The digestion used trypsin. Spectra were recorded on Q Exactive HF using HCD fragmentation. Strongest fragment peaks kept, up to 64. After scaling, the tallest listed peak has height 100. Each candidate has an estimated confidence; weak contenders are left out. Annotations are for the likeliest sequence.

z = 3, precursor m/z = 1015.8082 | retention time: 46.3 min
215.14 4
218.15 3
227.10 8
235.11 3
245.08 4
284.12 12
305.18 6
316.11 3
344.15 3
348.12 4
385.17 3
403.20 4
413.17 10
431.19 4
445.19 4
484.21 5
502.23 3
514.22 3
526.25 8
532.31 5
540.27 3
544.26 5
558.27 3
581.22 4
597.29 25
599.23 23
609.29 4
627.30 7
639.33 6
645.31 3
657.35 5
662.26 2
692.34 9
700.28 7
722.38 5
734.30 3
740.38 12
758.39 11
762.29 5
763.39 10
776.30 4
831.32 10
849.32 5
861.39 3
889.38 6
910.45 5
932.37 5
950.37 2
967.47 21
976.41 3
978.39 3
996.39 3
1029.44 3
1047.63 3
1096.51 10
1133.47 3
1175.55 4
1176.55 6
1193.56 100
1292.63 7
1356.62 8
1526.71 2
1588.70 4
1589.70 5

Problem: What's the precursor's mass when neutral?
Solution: 3044.403 Da = 3 × (m/z − 1.00728).

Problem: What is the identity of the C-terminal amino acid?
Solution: Lysine (K).

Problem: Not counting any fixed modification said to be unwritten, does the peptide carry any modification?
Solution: Yes, the peptide bears carbamidomethylation on C23.

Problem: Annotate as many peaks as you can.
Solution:
ion	m/z
y2 +AK	218.15
y3 +S	305.18
y5 +NL	532.31
y6 +C(cam)	692.34
y8 +FA	910.45
y9 +G	967.47
y10 +E	1096.51
y11 +P	1193.56
y11²⁺	597.29
y12 +V	1292.63
b2 +LT	215.14
b5 +IDD	558.27
b6 +V	657.35
b7 +T	758.39
b13	1356.62
y11-H2O	1175.55
b5-H2O	540.27
b6-H2O	639.33
b7-H2O	740.38
b15-H2O	1588.70
int(PE)	227.10
int(SF)	235.11
int(DE)	245.08
int(PAD)	284.12
int(ADE)	316.11
int(IDD)	344.15
int(TPAD)	385.17
int(PADE)	413.17
int(TIDD)	445.19
int(PADEA)	484.21
int(PEGFA)	502.23
int(PADEAD)	599.23
int(PEGFAC(cam))	662.26
b15-H2O+i	1589.70

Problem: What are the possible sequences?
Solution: LTIDDVTPADEADYSFVPEGFAC(cam)NLSAK
Chance of being right: 99%